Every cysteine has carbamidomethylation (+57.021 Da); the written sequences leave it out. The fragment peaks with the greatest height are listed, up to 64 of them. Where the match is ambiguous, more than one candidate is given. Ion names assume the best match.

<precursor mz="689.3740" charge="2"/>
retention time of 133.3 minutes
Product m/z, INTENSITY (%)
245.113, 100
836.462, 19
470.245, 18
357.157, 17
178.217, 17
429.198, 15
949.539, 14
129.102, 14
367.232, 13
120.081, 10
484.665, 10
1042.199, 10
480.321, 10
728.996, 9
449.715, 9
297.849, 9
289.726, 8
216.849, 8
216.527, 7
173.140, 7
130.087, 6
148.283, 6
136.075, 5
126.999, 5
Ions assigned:
245.11,y2
429.20,y4
480.32,b5
836.46,b8
949.54,b9
357.16,int. PMQ
367.23,int. PGIV
470.25,int. PMQI
Call: IPGIVPMQIPSPE
Chance of being right: 0.85
Other possibilities: something else, probability 0.15
Calculated mass: 1376.7374 Da | Precursor error: -2.8 ppm | Share of listed intensity explained: 59% | Cleavages seen: 4 of 12 | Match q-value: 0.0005 | Protein: Retinol-binding protein 3 (RBP3, P10745) | Location: 1011-1023 | Organism: Homo sapiens | Measured neutral mass: 1376.733 Da | Specificity: one end was not made by the enzyme | Order taken from the database: I1-V5, P6-Q8, P10-S11, P12-E13

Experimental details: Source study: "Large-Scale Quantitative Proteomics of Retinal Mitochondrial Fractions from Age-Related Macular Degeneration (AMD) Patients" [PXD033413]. This sample is of Homo sapiens origin. The sample: material: retinal pigment epithelium, organelle-enriched fraction; clinical group: early AMD (Minnesota Grading System stage 2). Digestion: trypsin. Data acquired on Orbitrap Fusion Lumos.